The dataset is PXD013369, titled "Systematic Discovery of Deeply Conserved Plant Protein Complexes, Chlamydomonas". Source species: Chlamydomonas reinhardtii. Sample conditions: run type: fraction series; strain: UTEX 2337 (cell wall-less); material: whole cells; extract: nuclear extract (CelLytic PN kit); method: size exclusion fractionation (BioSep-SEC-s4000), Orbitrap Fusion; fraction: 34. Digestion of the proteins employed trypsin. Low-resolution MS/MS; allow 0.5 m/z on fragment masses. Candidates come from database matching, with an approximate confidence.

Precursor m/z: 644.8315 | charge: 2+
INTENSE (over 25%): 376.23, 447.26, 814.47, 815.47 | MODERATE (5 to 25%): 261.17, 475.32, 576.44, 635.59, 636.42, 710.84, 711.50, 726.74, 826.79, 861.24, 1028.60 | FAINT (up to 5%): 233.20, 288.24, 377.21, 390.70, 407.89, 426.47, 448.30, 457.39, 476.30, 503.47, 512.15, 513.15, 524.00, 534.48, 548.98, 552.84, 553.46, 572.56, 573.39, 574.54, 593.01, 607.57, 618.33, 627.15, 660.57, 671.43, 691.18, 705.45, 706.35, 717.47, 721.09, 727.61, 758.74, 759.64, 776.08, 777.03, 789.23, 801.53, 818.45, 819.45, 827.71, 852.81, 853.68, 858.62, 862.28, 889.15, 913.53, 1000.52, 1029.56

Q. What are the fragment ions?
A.
- 618.33: y6
- 717.47: y7
- 814.47: y8
- 913.53: y9
- 1028.60: y10
- 261.17: b2
- 376.23: b3
- 475.32: b4
- 671.43: b6
- 233.20: a2
- 447.26: a4
- 377.21: b3+i
- 476.30: b4+i
- 815.47: y8+i
- 1029.56: y10+i

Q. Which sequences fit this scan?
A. LFDVPVSNNGAR [0.99]